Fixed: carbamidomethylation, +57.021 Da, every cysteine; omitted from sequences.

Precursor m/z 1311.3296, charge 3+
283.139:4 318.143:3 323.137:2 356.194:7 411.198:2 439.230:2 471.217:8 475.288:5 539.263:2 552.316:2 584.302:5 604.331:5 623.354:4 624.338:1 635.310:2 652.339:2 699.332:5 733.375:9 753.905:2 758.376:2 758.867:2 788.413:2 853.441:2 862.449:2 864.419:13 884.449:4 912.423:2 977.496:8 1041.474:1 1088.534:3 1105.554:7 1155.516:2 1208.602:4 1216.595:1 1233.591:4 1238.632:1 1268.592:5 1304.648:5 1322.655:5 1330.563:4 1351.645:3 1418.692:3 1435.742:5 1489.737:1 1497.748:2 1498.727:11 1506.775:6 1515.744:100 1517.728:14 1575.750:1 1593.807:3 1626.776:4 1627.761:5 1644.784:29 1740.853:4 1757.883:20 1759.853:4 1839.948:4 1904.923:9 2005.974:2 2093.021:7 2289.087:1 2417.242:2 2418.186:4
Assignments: 475.29 is y4, 604.33 is y5 +E, 733.38 is y6 +E, 864.42 is y7 +M, 977.50 is y8 +L, 1105.55 is y9 +Q, 1233.59 is y10 +Q, 1304.65 is y11 +A, 1418.69 is y12 +N, 1515.74 is y13 +P, 758.38 is y13(2+), 1644.78 is y14 +E, 1757.88 is y15 +L, 1904.92 is y16 +F, 2005.97 is y17 +T, 2093.02 is y18 +S, 356.19 is b3 +NQL, 471.22 is b4 +D, 584.30 is b5 +L, 699.33 is b6 +D, 884.45 is b8 +GK, 1322.66 is b12, 1435.74 is b13 +L, 1506.78 is b14 +A, 753.91 is b14(2+), 1593.81 is b15 +S, 1839.95 is b17 +FV, 2417.24 is b22, 1088.53 is y9-17, 1216.60 is y10-17, 1497.75 is y13-18, 1498.73 is y13-17, 1626.78 is y14-18, 1627.76 is y14-17, 1740.85 is y15-17, 539.26 is b10-18(2+), 1489.74 is b14-17, 788.41 is b15-18(2+), 862.45 is b16-17(2+), 283.14 is int. PNA, 411.20 is int. PNAQ, 439.23 is int. PNLN, 552.32 is int. PNLNL, 623.35 is int. PNLNLA, 652.34 is int. PNAQQL
Match: NQLDLDGKPNLNLASFVSTFLEPNAQQLMEENLTK
Confidence in the match: confident, 99%
Close rivals: none
Mods: none; Chemical formula: C172H275N45O58S; Mass error: -0.1 ppm; Intensity explained: 85%; Cleavages seen: 24 of 34; Residues whose order the peaks leave open: N1-L3, G7-K8, P9-N12, F16-V17, N32-K35

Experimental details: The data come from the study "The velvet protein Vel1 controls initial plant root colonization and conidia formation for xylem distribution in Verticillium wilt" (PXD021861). Taxon: Verticillium dahliae JR2. Protein cleavage by trypsin. The data come from Q Exactive HF. Charge deconvolution was applied to those fragments whose charge was readable.